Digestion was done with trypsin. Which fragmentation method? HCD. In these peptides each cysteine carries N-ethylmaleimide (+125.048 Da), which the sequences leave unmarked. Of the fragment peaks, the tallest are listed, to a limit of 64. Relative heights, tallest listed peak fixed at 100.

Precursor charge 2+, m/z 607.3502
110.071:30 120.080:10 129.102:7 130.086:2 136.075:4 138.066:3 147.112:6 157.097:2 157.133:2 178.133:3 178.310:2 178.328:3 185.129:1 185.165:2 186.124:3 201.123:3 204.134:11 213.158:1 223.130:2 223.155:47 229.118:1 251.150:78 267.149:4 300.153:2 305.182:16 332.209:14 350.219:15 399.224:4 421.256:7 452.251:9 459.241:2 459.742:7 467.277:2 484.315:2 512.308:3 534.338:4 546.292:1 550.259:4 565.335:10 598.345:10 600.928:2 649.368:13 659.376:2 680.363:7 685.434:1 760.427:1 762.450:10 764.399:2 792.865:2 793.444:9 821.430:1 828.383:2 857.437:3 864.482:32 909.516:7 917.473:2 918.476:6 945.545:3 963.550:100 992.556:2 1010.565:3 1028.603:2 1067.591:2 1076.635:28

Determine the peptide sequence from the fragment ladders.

Taking the precursor at m/z 607.3502 with its charge of 2+, we get a neutral mass of 1212.686 Da.

We read the y series from the C-terminus, starting from water plus a proton (19.018):
y1 147.112: +128.094 = K
y2 204.134: +57.022 = G
y3 305.182: +101.048 = T
y4 452.251: +147.069 = F
y5 565.335: +113.084 = L/I
y6 680.363: +115.028 = D
y7 793.444: +113.081 = L/I
y8 864.482: +71.038 = A
y9 963.550: +99.068 = V
y10 1076.635: +113.085 = L/I
The gap from the last y ion to the whole peptide (MH+) is 137.06, which corresponds to H

The b ladder begins at 1.007 (a proton) and is read from the N-terminus:
b2 251.150: +250.143 = a gap that fits H + L/I (order open)
b3 350.219: +99.069 = V
b4 421.256: +71.037 = A
b5 534.338: +113.082 = L/I
b6 649.368: +115.030 = D
b7 762.450: +113.082 = L/I
b8 909.516: +147.066 = F
b9 1010.565: +101.049 = T
b10 1067.591: +57.026 = G
Delta mass, final b ion to full peptide (MH+ minus water): 128.09 = K

Match = HLVAIDIFTGK, mass (calc.) = 1212.687 Da. The masses do not tell L from I, so that choice is not read from the ladders.

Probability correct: 99%
Marked peaks: {"immonium H": 110.07, "immonium F": 120.08, "y1-H2O": 129.10, "y1-NH3": 130.09, "y1": 147.11, "internal AI-CO": 157.13, "internal AI": 185.13, "internal LV-CO": 185.17, "y2-H2O": 186.12, "internal ID-CO": 201.12, "y2": 204.13, "internal LV": 213.16, "a2": 223.16, "internal ID": 229.12, "b2": 251.15, "internal AID": 300.15, "y3": 305.18, "b3-H2O": 332.21, "b3": 350.22, "internal VAID": 399.22, "b4": 421.26, "y4": 452.25, "b5": 534.34, "y5": 565.34, "precursor-H2O++": 598.35, "b6": 649.37, "y6": 680.36, "b7": 762.45, "y7": 793.44, "y8": 864.48, "b8": 909.52, "y9-H2O": 945.55, "y9": 963.55, "b9-H2O": 992.56, "b9": 1010.57, "b10": 1067.59, "y10": 1076.64}